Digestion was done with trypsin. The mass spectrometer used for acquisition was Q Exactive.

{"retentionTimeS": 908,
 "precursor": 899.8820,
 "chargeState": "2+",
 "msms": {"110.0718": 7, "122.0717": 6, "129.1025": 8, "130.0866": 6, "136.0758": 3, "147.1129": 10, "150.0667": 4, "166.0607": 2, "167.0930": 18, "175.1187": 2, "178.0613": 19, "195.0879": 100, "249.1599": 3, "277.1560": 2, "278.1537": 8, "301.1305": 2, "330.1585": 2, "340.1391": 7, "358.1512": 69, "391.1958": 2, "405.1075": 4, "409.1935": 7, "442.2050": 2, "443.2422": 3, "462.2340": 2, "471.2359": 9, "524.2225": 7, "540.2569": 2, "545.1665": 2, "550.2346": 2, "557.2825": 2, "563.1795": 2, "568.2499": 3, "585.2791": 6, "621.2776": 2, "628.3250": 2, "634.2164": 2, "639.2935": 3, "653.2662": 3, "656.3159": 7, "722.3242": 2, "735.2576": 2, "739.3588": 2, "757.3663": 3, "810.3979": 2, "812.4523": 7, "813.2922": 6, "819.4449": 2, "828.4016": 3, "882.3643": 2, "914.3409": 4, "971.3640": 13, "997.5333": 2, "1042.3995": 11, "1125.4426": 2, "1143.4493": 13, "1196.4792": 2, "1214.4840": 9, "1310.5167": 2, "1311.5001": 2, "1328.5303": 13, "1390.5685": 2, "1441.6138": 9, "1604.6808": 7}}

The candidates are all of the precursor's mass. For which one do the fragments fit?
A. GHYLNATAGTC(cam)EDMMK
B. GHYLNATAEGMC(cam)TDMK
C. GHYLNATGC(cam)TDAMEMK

Chosen: A (GHYLNATAGTC(cam)EDMMK). Series b and y, matched ions: 22 for A, 17 for B and 14 for C.

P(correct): 99%
Fragment matches: 110.0718 = imm(H); 129.1025 = y1-H2O+; 130.0866 = y1-NH3+; 136.0758 = imm(Y); 147.1129 = y1+; 167.0930 = a2+; 195.0879 = b2+; 249.1599 = int(YL-CO); 277.1560 = int(YL); 278.1537 = y2+; 301.1305 = int(HY); 330.1585 = a3+; 340.1391 = b3-H2O+; 358.1512 = b3+; 391.1958 = int(YLN); 405.1075 = int(C(cam)ED); 409.1935 = y3+; 443.2422 = a4+; 462.2340 = int(YLNA); 471.2359 = b4+; 524.2225 = y4+; 557.2825 = a5+; 568.2499 = b5-NH3+; 585.2791 = b5+; 628.3250 = a6+; 639.2935 = b6-NH3+; 653.2662 = y5+; 656.3159 = b6+; 739.3588 = b7-H2O+; 757.3663 = b7+; 810.3979 = b8-H2O+; 813.2922 = y6+; 828.4016 = b8+; 914.3409 = y7+; 971.3640 = y8+; 1042.3995 = y9+; 1125.4426 = y10-H2O+; 1143.4493 = y10+; 1196.4792 = y11-H2O+; 1214.4840 = y11+; 1310.5167 = y12-H2O+; 1311.5001 = y12-NH3+; 1328.5303 = y12+; 1390.5685 = b13+; 1441.6138 = y13+; 1604.6808 = y14+